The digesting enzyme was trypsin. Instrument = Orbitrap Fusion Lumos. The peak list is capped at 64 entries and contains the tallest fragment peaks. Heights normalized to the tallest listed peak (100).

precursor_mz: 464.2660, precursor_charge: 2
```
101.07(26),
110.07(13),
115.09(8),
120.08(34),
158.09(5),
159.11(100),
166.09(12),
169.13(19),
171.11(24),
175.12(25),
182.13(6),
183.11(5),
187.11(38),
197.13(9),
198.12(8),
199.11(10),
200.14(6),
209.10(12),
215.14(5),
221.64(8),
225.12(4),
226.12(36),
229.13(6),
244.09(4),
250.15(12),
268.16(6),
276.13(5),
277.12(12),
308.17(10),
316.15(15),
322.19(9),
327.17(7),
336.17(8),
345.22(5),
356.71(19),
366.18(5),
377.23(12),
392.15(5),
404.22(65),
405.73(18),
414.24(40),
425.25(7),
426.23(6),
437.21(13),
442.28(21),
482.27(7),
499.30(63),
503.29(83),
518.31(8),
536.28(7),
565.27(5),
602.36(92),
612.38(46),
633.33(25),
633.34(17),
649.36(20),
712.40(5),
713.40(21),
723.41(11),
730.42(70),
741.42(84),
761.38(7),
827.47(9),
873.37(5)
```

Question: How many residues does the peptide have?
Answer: 9 residues in total.

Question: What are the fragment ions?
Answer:
| m/z | ion |
|---|---|
| 175.12 | y1 +R |
| 345.22 | y3 +GL |
| 442.28 | y4 +P |
| 221.64 | y4^2 |
| 499.30 | y5 +G |
| 612.38 | y6 +L |
| 741.42 | y7 +E |
| 187.11 | b2 +SV |
| 316.15 | b3 +E |
| 158.09 | y1-17 |
| 425.25 | y4-17 |
| 482.27 | y5-17 |
| 723.41 | y7-18 |
| 159.11 | a2 |
| 268.16 | LGP internal |

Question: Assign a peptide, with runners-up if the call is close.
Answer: SVELGPGLR
Confidence: 0.99

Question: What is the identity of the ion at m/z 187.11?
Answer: The ion b2 accounts for m/z 187.11: the first 2 residues (SV), charge 1+.

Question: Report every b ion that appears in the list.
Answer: b2 and b3.

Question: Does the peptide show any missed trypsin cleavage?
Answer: Missed cleavages: none.

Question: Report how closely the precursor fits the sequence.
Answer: Against the calculated m/z of 464.2665, the error is -1.2 ppm.